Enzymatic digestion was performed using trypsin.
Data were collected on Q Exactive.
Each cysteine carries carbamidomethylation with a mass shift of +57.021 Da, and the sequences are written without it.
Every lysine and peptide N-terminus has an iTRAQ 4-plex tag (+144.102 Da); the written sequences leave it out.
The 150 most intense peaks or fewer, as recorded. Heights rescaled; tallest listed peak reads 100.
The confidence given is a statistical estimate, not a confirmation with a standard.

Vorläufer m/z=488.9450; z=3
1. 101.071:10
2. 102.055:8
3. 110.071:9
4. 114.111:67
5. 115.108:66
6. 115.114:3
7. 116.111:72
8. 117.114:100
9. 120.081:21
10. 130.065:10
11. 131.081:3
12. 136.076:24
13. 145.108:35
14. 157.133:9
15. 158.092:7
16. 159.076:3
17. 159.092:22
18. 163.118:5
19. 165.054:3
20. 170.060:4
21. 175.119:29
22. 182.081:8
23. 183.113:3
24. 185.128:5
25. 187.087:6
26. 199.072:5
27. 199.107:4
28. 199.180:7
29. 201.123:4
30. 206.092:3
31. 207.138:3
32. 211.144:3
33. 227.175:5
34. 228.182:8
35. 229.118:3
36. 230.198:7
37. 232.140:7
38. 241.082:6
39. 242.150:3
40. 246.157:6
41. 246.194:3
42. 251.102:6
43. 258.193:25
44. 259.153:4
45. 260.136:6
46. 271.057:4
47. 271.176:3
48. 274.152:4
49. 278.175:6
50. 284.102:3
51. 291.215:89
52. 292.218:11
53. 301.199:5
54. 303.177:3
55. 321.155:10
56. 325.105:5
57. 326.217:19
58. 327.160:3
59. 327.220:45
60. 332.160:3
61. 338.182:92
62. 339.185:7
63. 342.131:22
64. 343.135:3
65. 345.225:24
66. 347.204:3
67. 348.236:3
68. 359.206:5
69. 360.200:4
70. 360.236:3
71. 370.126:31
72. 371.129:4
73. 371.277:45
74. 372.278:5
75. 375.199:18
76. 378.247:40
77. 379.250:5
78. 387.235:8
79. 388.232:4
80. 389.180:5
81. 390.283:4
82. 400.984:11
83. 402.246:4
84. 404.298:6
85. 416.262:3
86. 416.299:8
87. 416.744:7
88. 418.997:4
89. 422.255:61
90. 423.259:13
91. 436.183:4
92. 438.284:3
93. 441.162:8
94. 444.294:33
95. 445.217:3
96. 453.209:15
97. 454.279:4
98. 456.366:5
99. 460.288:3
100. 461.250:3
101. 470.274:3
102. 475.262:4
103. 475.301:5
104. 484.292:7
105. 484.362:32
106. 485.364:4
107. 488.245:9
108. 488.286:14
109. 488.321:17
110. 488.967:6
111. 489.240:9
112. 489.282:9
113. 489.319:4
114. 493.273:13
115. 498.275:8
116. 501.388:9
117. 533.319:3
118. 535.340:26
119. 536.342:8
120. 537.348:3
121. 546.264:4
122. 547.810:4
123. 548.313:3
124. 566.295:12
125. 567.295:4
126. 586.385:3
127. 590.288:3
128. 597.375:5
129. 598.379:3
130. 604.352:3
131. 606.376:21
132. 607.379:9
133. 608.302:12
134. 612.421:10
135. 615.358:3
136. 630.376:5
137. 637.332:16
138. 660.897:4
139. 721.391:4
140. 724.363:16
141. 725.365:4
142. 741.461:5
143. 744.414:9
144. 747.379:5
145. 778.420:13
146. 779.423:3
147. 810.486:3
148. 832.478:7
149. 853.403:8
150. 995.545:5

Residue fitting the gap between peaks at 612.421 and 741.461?
The difference is 129.040, which corresponds to glutamate (E), residue mass 129.043.

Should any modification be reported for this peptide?
Modifications to report: none.

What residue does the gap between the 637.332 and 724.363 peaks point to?
A difference of 87.031 is observed; it matches serine (S), residue mass 87.032.

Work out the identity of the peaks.
* 101.071 = imm Q
* 102.055 = imm E
* 114.111 = tag reporter
* 115.108 = tag reporter
* 115.114 = tag reporter
* 116.111 = tag reporter
* 117.114 = tag reporter
* 136.076 = imm Y
* 145.108 = intact tag
* 158.092 = y1-NH3
* 175.119 = y1
* 230.198 = a1
* 258.193 = b1
* 321.155 = y2-NH3
* 338.182 = y2
* 339.185 = y2 M+1
* 371.277 = b2
* 372.278 = b2 M+1
* 436.183 = y3-NH3
* 453.209 = y3
* 456.366 = a3
* 484.362 = b3
* 485.364 = b3 M+1
* 566.295 = y4
* 567.295 = y4 M+1
* 612.421 = b4
* 637.332 = y5
* 724.363 = y6
* 725.365 = y6 M+1
* 741.461 = b5
* 810.486 = b6-H2O
* 853.403 = y7

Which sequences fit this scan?
IIIQESALDYR
Certainty: firm